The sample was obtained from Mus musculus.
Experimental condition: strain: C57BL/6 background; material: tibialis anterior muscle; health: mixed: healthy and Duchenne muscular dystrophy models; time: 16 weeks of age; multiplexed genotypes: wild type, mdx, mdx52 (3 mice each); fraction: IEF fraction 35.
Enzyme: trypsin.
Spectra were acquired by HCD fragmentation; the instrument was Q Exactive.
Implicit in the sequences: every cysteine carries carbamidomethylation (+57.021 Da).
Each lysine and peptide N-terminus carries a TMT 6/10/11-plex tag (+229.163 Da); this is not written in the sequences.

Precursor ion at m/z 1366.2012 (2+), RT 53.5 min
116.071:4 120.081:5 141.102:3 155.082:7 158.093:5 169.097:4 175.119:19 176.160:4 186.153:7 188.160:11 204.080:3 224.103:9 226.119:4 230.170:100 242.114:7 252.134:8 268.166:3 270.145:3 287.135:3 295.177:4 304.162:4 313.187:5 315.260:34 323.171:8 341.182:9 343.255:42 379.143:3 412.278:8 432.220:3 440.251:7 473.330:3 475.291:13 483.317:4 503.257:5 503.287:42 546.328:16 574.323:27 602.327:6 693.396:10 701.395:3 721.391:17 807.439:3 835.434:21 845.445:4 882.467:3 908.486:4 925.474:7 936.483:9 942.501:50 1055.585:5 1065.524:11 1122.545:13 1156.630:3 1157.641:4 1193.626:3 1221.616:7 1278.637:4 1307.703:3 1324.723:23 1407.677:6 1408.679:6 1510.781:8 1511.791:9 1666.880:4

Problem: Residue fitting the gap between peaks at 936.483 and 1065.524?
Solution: The spacing of 129.041 matches glutamate (E), whose residue mass is 129.043.

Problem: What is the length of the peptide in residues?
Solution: Residue count: 24.

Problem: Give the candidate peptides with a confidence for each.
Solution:
  ICAFNTEGVGEPATIPGSVVAQER - 0.99

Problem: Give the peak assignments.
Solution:
175.119 → y1
304.162 → y2
432.220 → y3
503.257 → y4
602.327 → y5
701.395 → y6
845.445 → y8
942.501 → y9
1055.585 → y10
1156.630 → y11
1324.723 → y13
1510.781 → y15
1666.880 → y17
343.255 → b1
503.287 → b2
574.323 → b3
721.391 → b4
835.434 → b5
936.483 → b6
1065.524 → b7
1122.545 → b8
1221.616 → b9
1278.637 → b10
1407.677 → b11
158.093 → y1-NH3
287.135 → y2-NH3
925.474 → y9-NH3
1307.703 → y13-NH3
315.260 → a1
475.291 → a2
546.328 → a3
693.396 → a4
807.439 → a5
908.486 → a6
1193.626 → a9
141.102 → int(PA-CO)
155.082 → int(PG)
169.097 → int(PA)
224.103 → int(PGS-H2O)
242.114 → int(PGS)
252.134 → int(PAT-H2O)
268.166 → int(IPG)
270.145 → int(PAT)
341.182 → int(PGSV)
379.143 → int(CAF)
440.251 → int(PGSVV)
120.081 → imm. F
230.170 → intact tag
1157.641 → y11 M+1
1408.679 → b11 M+1
1511.791 → y15 M+1

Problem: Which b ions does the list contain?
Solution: b1, b2, b3, b4, b5, b6, b7, b8, b9, b10 and b11.

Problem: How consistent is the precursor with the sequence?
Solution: The expected m/z is 1366.1998, making the error +1.1 ppm.

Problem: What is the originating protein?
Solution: Titin (Ttn, A2ASS6), residues 26867 to 26890.

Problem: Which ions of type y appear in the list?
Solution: y1, y2, y3, y4, y5, y6, y8, y9, y10, y11, y13, y15 and y17.